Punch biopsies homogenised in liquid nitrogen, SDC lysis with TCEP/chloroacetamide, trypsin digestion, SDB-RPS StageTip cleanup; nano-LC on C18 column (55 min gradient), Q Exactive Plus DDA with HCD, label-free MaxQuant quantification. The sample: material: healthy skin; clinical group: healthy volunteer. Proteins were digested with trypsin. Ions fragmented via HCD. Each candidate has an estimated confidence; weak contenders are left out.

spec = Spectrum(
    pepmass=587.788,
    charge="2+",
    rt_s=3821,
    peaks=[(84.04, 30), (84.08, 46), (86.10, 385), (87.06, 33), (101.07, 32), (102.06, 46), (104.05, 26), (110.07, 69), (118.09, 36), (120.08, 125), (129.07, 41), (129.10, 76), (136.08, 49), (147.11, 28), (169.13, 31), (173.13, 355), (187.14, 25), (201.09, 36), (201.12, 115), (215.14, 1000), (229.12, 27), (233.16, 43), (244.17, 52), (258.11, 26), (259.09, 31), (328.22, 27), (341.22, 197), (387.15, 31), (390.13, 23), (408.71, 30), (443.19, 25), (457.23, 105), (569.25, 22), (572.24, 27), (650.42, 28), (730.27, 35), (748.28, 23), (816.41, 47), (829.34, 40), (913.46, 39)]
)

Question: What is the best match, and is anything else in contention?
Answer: {"GAEEMETVIPV": "secure, 99%"}

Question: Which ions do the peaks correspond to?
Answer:
84.04,imm E-H2O
86.10,imm L/I
101.07,a2
102.06,imm E
104.05,imm M
118.09,y1
129.07,b2
173.13,internal TV-CO
201.09,internal AE
201.12,internal TV
215.14,y2
258.11,b3
259.09,internal EE
328.22,y3
387.15,b4
390.13,internal EEM
730.27,b7-H2O
748.28,b7
829.34,b8-H2O

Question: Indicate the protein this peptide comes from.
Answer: Parkinson disease protein 7 (PARK7, Q99497), residues 13 to 23.

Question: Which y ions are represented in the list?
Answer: y1, y2 and y3.

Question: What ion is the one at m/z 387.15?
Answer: The ion observed at m/z 387.15 is b4. It represents the first 4 residues (GAEE), charge 1+.